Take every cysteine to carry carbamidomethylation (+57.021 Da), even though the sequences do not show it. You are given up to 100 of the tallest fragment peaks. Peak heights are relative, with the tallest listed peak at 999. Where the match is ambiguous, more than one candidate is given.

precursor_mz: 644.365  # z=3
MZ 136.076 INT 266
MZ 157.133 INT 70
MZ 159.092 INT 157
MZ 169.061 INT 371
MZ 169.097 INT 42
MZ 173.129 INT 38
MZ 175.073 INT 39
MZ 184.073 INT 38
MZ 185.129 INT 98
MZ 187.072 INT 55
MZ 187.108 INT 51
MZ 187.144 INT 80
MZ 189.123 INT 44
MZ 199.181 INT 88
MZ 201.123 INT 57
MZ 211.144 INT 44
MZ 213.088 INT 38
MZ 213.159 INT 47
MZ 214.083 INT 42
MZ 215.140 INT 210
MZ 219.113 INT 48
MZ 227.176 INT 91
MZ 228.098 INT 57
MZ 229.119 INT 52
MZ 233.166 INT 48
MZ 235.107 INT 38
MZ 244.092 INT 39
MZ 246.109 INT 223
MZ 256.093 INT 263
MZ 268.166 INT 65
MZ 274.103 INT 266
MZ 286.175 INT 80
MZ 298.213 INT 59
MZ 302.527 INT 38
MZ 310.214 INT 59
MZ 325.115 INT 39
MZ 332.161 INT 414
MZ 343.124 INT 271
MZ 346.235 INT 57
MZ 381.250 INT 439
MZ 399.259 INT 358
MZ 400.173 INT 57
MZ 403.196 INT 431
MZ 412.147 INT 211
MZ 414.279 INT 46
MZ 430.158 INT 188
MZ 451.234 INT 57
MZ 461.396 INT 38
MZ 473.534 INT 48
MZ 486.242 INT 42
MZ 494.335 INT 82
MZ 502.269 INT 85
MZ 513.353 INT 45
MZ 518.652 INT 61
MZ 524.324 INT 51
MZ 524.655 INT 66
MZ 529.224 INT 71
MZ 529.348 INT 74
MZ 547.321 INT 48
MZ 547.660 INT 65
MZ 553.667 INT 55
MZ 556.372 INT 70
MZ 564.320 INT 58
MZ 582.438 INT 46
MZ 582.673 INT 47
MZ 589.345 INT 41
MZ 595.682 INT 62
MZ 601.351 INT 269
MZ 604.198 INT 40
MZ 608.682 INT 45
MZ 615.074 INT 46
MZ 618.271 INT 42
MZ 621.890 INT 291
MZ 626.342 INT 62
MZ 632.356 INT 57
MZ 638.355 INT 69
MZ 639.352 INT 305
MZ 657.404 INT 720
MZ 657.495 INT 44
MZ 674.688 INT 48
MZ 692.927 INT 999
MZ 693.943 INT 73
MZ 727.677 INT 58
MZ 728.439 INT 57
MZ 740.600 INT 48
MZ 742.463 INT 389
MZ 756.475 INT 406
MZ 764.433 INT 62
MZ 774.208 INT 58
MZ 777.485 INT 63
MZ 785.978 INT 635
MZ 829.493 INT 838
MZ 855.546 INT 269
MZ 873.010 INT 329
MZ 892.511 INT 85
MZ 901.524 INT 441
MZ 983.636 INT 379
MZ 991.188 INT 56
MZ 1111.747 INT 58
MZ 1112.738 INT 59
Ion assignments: 692.93 -> y12²⁺, 829.49 -> y15²⁺, 657.40 -> y5, 785.98 -> y14²⁺, 901.52 -> y17²⁺, 756.48 -> y6, 742.46 -> y13²⁺, 983.64 -> y8, 169.06 -> b2-H2O, 873.01 -> y16²⁺, 621.89 -> y10²⁺, 343.12 -> b4-H2O, 601.35 -> y17³⁺, 855.55 -> y7, 274.10 -> b3, 256.09 -> b3-H2O, 246.11 -> a3, 430.16 -> b5-H2O, 892.51 -> y17-H2O²⁺, 529.35 -> y4, 529.22 -> b6-H2O, 556.37 -> y9²⁺, 638.36 -> prec-H2O³⁺, 187.07 -> b2, 187.11 -> internal-SV, 169.10 -> internal-SV-H2O, 618.27 -> b7, 175.07 -> internal-SS
Possible sequences:
1) [Acetyl]-SGSSSVAAMKKVVQQLRL, probability 0.99
PTMs: acetylation on the N-terminus
Chemical formula: C82H147N25O26S
Share of listed intensity explained: 56%

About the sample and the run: Sample source (organism): Homo sapiens. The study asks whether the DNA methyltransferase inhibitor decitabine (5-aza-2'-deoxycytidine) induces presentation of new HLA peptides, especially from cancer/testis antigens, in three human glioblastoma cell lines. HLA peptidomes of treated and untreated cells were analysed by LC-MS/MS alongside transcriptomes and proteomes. Sample conditions: material: glioblastoma cell line cells. Note that fragmentation was by HCD.